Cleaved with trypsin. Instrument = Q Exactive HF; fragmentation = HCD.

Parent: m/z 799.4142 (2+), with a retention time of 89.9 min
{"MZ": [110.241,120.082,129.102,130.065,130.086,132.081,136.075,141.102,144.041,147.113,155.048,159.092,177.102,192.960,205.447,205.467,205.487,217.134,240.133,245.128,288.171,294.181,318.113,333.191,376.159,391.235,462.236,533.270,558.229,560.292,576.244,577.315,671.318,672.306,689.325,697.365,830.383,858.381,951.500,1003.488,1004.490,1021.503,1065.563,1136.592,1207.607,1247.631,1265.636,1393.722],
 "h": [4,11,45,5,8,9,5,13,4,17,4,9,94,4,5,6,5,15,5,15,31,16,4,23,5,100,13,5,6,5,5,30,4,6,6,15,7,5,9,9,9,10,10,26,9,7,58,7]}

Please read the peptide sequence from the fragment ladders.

The 2+ precursor ion, m/z 799.4142, has neutral mass 1596.814 Da.

y fragments, read from the C-terminus, starting with one water and one proton (19.018):
y1 147.113: +128.095 = K
y2 294.181: +147.068 = F
y3 391.235: +97.054 = P
y4 577.315: +186.080 = W
y ion 951.500: +374.185 = an unread stretch
y ion 1065.563: +114.063 = N
y ion 1136.592: +71.029 = A
y ion 1265.636: +129.044 = E
y ion 1393.722: +128.086 = K
The last y ion falls 204.10 short of MH+, which corresponds to F with the terminal +57.02

The b series is read from the N-terminus and starts from a proton (1.007):
b ion 333.191: +332.184 = an unread stretch
b ion 462.236: +129.045 = E
b ion 533.270: +71.034 = A
b ion 1021.503: +488.233 = an unread stretch

Combined: (cam)-FKEAN<gap 374.185>WPFK. These steps give only the mass of each gap.

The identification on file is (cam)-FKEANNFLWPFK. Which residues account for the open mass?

- NFL: calculated 374.195, observed 374.185
Its calculated mass is 1596.809 Da, and the precursor gives 1596.814.

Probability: 90%
Matched peaks: 120.082 is immonium F, 129.102 is y1-H2O, 130.086 is y1-NH3, 147.113 is y1, 159.092 is immonium W, 177.102 is a1, 217.134 is int(PF-CO), 245.128 is int(PF), 294.181 is y2, 333.191 is b2, 376.159 is int(NNF), 391.235 is y3, 462.236 is b3, 533.270 is b4, 560.292 is y4-NH3, 577.315 is y4, 697.365 is y11++, 951.500 is y7, 1003.488 is b8-H2O, 1004.490 is b8-NH3, 1021.503 is b8, 1065.563 is y8, 1136.592 is y9, 1207.607 is b9, 1247.631 is y10-H2O, 1265.636 is y10, 1393.722 is y11